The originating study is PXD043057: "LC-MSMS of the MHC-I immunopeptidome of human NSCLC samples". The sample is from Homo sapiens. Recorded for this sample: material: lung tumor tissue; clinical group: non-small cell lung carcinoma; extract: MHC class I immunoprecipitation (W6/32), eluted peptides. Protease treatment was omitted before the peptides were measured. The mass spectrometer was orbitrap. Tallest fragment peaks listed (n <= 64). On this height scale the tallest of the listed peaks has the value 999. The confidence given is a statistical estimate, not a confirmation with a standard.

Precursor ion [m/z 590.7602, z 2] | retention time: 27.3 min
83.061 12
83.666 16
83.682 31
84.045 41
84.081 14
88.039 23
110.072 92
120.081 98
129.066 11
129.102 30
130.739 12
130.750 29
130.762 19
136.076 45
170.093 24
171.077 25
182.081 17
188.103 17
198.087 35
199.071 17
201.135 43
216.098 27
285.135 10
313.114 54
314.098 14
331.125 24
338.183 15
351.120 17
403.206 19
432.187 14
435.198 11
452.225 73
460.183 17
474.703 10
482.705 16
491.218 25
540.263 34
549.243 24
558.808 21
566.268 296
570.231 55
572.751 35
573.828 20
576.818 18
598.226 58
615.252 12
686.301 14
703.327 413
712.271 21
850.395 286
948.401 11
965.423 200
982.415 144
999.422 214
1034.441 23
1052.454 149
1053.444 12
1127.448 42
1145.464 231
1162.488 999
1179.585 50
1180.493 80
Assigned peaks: 84.045: immonium Q-17 | 88.039: immonium D | 110.072: immonium H | 120.081: immonium F | 136.076: immonium Y | 182.081: y1 | 188.103: a2 | 198.087: b2-18 | 199.071: b2-17 | 216.098: b2 | 285.135: internal-FH | 313.114: b3-18 | 314.098: b3-17 | 331.125: b3 | 338.183: y2 | 435.198: y3-17 | 452.225: y3 | 460.183: b4-18 | 474.703: y7-17^2 | 491.218: b8-18^2 | 549.243: y4-17 | 566.268: y4 | 598.226: b5-17 | 615.252: b5 | 686.301: y5-17 | 703.327: y5 | 712.271: b6-17 | 850.395: y6 | 948.401: y7-17 | 965.423: y7 | 982.415: b8-17 | 1034.441: y8-18 | 1052.454: y8
Putative peptide: QSDFHNNRY 99%
Modifications: none | Calculated monoisotopic mass: 1179.5057 Da | Precursor mass error: +0.1 ppm | Matched intensity: 52% | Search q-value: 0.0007 | From protein: Macrophage colony-stimulating factor 1 receptor (CSF1R, P07333) | Taxon: Homo sapiens | Residues whose order the peaks leave open: none